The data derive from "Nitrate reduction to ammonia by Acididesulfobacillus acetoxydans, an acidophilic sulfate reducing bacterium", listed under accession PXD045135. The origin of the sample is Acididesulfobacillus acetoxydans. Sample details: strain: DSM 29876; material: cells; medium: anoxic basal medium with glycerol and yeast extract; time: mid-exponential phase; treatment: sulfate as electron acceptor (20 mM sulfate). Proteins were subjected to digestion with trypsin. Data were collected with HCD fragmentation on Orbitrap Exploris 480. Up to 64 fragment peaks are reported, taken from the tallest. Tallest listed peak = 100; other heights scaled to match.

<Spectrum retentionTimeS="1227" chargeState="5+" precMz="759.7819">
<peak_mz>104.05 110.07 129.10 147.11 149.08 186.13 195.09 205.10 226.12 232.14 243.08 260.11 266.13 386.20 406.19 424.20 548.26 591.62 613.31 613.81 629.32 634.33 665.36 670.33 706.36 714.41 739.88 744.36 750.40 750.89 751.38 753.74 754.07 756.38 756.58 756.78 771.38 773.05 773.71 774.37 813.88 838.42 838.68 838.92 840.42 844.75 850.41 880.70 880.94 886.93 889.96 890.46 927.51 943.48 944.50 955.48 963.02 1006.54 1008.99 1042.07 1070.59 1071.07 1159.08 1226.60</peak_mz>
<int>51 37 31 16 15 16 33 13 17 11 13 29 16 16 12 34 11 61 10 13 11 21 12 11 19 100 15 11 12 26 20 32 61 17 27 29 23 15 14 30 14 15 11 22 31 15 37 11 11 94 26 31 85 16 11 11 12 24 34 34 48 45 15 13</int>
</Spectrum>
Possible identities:
- MQGKPVKYSQVTMSNVMLPQHANPSGNVHGGEIMK 0.90
Modified residues: none
Mass error: +5.4 ppm
Backbone bonds with an ion: 13 of 34
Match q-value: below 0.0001
Precursor neutral mass: 3793.873 Da
Residues whose order the peaks leave open: M1-Q2, G3-V11, T12-M13, S14-N15, P19-Q20, H21-A22, P24-V28, G30-M34
Labelled peaks:
- immonium M, 104.05
- immonium H, 110.07
- y_1-H2O, 129.10
- y_1, 147.11
- internal GK, 186.13
- internal HG, 195.09
- internal PQ, 226.12
- b_2-NH3, 243.08
- b_2, 260.11
- internal QH, 266.13
- y_7++, 386.20
- internal PQHAN, 548.26
- y_17+++, 591.62
- y_12++, 613.31
- y_12++ isotope, 613.81
- y_18+++, 629.32
- y_6, 634.33
- b_12-H2O++, 665.36
- y_13++, 670.33
- b_13++, 739.88
- precursor-NH3^5, 756.38
- precursor-NH3^5 isotope, 756.58
- precursor-NH3^5 2nd isotope, 756.78
- y_7, 771.38
- y_22+++, 773.05
- y_15++, 774.37
- b_15++, 840.42
- y_24+++, 850.41
- y_17++, 886.93
- b_16++, 889.96
- b_16++ isotope, 890.46
- y_18++, 943.48
- b_17++, 955.48
- y_19++, 1008.99
- y_22++, 1159.08